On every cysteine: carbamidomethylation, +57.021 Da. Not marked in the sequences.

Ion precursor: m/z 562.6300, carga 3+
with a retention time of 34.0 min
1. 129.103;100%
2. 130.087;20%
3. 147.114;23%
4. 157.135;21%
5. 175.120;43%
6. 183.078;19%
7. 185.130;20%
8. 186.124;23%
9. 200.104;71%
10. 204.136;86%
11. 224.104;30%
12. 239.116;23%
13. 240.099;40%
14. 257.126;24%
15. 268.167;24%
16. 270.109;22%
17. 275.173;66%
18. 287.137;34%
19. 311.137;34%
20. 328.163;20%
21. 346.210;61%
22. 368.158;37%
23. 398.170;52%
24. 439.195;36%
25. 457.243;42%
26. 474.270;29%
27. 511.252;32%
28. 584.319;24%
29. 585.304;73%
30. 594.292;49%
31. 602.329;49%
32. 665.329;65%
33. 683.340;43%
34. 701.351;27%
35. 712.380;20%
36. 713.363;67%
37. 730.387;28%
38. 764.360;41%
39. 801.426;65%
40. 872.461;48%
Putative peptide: Q[+0.9840]SAQLTALAAQQQAAGK (prob. 0.50); or QSAQ[+0.9840]LTALAAQQQAAGK (prob. 0.35)
Same sequence; the site is what is uncertain.
From protein: Synapse-associated protein 1 (SYAP1, Q96A49)
Identified fragments, assuming the first:
| m/z | ion |
|---|---|
| 147.114 | y1 |
| 204.136 | y2 |
| 275.173 | y3 |
| 346.210 | y4 |
| 474.270 | y5 |
| 602.329 | y6 |
| 730.387 | y7 |
| 801.426 | y8 |
| 872.461 | y9 |
| 701.351 | b7 |
| 129.103 | y1-H2O |
| 130.087 | y1-NH3 |
| 186.124 | y2-H2O |
| 457.243 | y5-NH3 |
| 585.304 | y6-NH3 |
| 713.363 | y7-NH3 |
| 270.109 | b3-H2O |
| 398.170 | b4-H2O |
| 511.252 | b5-H2O |
| 683.340 | b7-H2O |
| 157.135 | int(AL-CO) |
| 185.130 | int(AL) |
| 200.104 | int(AQ) |
| 257.126 | int(QQ) |
| 287.137 | int(SAQ) |
| 328.163 | int(AQQ) |

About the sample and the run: The sample was taken from Homo sapiens. Peptides were produced with trypsin as the protease. Peptides were fragmented with HCD.